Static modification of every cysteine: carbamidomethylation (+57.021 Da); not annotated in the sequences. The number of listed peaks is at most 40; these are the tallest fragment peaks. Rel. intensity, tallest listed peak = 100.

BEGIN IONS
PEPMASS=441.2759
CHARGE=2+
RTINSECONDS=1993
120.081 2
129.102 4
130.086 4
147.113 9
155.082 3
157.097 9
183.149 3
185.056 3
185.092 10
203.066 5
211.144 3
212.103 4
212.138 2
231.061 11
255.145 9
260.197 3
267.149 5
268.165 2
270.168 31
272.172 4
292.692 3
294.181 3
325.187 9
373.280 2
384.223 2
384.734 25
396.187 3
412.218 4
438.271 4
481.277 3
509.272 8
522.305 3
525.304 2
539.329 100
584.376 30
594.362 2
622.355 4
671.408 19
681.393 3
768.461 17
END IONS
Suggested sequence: IPSPNILK
Probability: 99%
Molecular formula: C41H72N10O11
Share of listed intensity explained: 42%
Backbone bonds with an ion: 6 of 7
Residues whose order the peaks leave open: P4-N5
Fragment matches: 147.113 y(1) | 260.197 y(2) | 373.280 y(3) | 584.376 y(5) | 292.692 y(5)++ | 671.408 y(6) | 768.461 y(7) | 384.734 y(7)++ | 211.144 b(2) | 509.272 b(5) | 622.355 b(6) | 129.102 y(1)-H2O | 130.086 y(1)-NH3 | 183.149 a(2) | 481.277 a(5) | 594.362 a(6) | 325.187 int PNI | 396.187 int PSPN | 412.218 int SPNI | 438.271 int PNIL

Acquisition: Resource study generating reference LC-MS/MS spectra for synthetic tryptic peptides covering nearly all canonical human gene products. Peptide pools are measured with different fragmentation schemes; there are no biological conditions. Sample conditions: run type: standard. The fragmentation method was HCD. Material: synthetic peptides.